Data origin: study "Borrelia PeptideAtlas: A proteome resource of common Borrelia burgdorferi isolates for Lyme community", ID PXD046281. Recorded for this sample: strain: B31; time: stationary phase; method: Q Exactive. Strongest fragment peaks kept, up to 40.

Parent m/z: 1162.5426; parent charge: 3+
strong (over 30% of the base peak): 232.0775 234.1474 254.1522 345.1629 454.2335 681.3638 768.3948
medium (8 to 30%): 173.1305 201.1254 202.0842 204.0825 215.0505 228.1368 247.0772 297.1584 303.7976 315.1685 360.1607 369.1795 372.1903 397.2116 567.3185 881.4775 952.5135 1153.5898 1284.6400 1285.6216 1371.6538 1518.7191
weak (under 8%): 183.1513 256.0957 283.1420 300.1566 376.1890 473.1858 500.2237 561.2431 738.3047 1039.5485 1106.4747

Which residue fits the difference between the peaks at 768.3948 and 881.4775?
The separation is 113.0827, consistent with leucine or isoleucine (L/I) at residue mass 113.0841.

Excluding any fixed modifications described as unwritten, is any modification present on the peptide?
Yes, record carbamidomethylation on C2.

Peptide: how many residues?
Peptide length = 32 residues.

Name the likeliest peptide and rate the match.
{"AC[+57.0215]IFDMDGTLVNSIMDIAFSMNSALSNLGYSK": "confident"}

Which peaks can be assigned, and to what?
173.1305 [internal-SI-CO], 201.1254 [internal-SI], 202.0842 [internal-NS], 204.0825 [a2+], 228.1368 [internal-NL], 232.0775 [b2+], 234.1474 [y2+], 247.0772 [internal-DM], 297.1584 [internal-NSI-H2O], 300.1566 [internal-DIA], 315.1685 [internal-NSI], 345.1629 [b3+], 360.1607 [internal-IMD], 372.1903 [internal-SNLG], 376.1890 [y7-NH3++], 397.2116 [y3+], 454.2335 [y4+], 567.3185 [y5+], 681.3638 [y6+], 738.3047 [b6+], 768.3948 [y7+], 881.4775 [y8+], 952.5135 [y9+], 1039.5485 [y10+], 1106.4747 [b10-H2O+], 1153.5898 [y11+], 1284.6400 [y12+], 1371.6538 [y13+], 1518.7191 [y14+]